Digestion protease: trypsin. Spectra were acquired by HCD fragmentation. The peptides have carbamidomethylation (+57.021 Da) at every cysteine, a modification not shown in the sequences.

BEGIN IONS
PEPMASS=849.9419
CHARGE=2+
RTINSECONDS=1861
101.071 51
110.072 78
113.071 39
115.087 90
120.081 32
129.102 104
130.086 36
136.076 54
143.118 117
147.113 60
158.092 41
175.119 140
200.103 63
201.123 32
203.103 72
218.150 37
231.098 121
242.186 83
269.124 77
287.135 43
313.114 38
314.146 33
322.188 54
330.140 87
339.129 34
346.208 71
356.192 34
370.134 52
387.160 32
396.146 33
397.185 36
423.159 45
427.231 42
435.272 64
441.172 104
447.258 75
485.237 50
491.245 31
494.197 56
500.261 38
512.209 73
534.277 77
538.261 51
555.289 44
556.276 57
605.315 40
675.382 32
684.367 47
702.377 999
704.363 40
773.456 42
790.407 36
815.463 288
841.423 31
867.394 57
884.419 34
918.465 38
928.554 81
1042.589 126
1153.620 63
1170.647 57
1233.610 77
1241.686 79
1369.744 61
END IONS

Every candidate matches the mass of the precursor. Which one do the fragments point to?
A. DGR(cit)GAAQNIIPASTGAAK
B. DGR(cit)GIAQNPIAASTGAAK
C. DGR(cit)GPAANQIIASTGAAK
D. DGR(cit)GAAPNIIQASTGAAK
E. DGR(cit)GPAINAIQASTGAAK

DGR(cit)GAAQNIIPASTGAAK, candidate A. Matched b and y ions stand at 14 for A, 8 for B, 9 for C, 10 for D and 8 for E.

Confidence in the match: 90%
Peak labels: 101.071 [immonium Q]; 129.102 [y1-H2O]; 130.086 [y1-NH3]; 147.113 [y1]; 200.103 [int(AQ)]; 201.123 [y2-NH3]; 218.150 [y2]; 313.114 [b3-NH3]; 314.146 [int(AQN)]; 330.140 [b3]; 346.208 [y4]; 356.192 [int(QNI)]; 370.134 [b4-NH3]; 387.160 [b4]; 427.231 [int(AQNI)]; 441.172 [b5-NH3]; 447.258 [y5]; 485.237 [int(PASTGA)]; 512.209 [b6-NH3]; 684.367 [y8-H2O]; 702.377 [y8]; 815.463 [y9]; 841.423 [precursor-NH3^2+]; 867.394 [b9-NH3]; 884.419 [b9]; 928.554 [y10]; 1042.589 [y11]; 1153.620 [y12-NH3]; 1170.647 [y12]; 1241.686 [y13]; 1369.744 [y15]